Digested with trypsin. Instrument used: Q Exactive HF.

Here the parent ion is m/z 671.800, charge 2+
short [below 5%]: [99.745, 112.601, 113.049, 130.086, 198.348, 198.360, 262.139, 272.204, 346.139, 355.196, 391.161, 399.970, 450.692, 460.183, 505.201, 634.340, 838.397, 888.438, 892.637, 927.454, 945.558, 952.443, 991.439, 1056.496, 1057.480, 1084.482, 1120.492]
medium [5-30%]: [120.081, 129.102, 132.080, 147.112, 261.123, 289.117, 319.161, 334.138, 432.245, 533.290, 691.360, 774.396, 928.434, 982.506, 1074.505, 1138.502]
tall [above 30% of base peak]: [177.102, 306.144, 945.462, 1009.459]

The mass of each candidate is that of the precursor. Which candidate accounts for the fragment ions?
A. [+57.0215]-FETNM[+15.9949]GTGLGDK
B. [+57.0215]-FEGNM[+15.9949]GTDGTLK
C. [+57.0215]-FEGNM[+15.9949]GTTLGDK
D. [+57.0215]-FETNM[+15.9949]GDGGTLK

Answer: C
Per candidate, the matched b and y ions number 7 for A, 11 for B, 14 for C and 4 for D.

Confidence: 85%
Peak identities: 120.081 (F immonium); 129.102 (y1-H2O); 130.086 (y1-NH3); 147.112 (y1); 177.102 (a1); 262.139 (y2); 306.144 (a2); 319.161 (y3); 334.138 (b2); 391.161 (b3); 432.245 (y4); 505.201 (b4); 533.290 (y5); 634.340 (y6); 691.360 (y7); 774.396 (y8-CH4SO); 838.397 (y8); 888.438 (y9-CH4SO); 945.462 (y10-CH4SO); 952.443 (y9); 1009.459 (y10); 1074.505 (y11-CH4SO); 1120.492 (y11-H2O); 1138.502 (y11)